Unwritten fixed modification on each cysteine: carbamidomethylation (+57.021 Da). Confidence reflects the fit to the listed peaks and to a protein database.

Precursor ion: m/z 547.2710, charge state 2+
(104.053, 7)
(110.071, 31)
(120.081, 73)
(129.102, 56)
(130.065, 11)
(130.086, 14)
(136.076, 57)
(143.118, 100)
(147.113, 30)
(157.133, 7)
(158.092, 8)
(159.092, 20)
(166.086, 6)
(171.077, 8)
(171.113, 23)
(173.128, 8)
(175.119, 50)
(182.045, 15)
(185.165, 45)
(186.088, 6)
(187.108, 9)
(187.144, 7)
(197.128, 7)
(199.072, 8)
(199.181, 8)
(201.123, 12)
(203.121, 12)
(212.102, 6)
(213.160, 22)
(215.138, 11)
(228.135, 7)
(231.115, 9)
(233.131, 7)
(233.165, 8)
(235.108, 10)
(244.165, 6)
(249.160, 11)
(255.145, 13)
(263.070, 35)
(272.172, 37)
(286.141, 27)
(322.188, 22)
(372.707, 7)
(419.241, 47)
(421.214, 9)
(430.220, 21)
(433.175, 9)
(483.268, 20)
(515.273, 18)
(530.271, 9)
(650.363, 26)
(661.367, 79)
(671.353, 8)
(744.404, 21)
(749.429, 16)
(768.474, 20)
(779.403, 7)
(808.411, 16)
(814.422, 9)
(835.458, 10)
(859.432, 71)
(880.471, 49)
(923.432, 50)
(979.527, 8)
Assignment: GIDM(ox)IEFPR (confidence 99%)
Mods: oxidation on M4; Calculated mass: 1092.5274 Da; Bonds covered: 6 of 8; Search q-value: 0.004; Observed mass: 1092.527 Da
Annotation:
175.119	y1
272.172	y2
419.241	y3
661.367	y5
808.411	y6
923.432	y7
171.113	b2
286.141	b3
433.175	b4
158.092	y1-NH3
255.145	y2-NH3
530.271	y4-H2O
744.404	y6-CH4SO
859.432	y7-CH4SO
143.118	a2
515.273	parent-CH4SO++
104.053	immonium M
120.081	immonium F

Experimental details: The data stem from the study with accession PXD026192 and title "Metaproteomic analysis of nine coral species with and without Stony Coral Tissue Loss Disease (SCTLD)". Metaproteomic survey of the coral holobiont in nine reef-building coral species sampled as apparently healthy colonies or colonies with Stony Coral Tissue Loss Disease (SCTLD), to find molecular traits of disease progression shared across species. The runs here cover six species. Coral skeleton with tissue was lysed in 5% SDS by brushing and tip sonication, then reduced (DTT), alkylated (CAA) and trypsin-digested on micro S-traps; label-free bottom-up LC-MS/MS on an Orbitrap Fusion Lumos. Sample conditions: organism: Meandrina meandrites; material: coral nubbin (tissue with skeleton). Enzyme used for proteolysis: trypsin. Tandem mass spectra were obtained on Orbitrap Fusion Lumos.